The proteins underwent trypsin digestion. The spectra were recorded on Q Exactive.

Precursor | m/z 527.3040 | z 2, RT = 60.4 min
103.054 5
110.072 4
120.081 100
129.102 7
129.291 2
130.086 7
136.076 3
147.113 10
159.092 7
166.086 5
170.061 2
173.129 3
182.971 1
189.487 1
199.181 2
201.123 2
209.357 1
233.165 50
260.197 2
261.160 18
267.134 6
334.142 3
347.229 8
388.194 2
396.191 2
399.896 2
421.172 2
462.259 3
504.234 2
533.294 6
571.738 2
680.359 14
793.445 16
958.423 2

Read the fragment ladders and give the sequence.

With m/z 527.3040 and charge 2+, the precursor has a neutral mass of 1052.593 Da.

Stepping through the y ions from the C-terminus, beginning from water plus a proton (19.018):
y1 147.113: +128.095 = K
y2 260.197: +113.084 = L/I
y3 347.229: +87.032 = S
y4 462.259: +115.030 = D
y5 533.294: +71.035 = A
y6 680.359: +147.065 = F
y7 793.445: +113.086 = L/I
Interval from the last y ion to the full peptide (MH+): 260.16 = a gap that could be F + L/I

Putting the steps together: [260.16 Da]LFADSLK. This is not a full sequence. Each L may be isoleucine.

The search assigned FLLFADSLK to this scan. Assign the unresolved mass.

260.16 = FL (calculated 260.152)
The whole peptide comes to 1052.591 Da, against 1052.593 measured.

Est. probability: 99%
Identified fragments: 120.081 Imm-F | 129.102 y1-H2O | 130.086 y1-NH3 | 147.113 y1 | 173.129 SL-CO internal | 201.123 SL internal | 233.165 a2 | 260.197 y2 | 261.160 b2 | 334.142 FAD internal | 347.229 y3 | 421.172 FADS internal | 462.259 y4 | 533.294 y5 | 680.359 y6 | 793.445 y7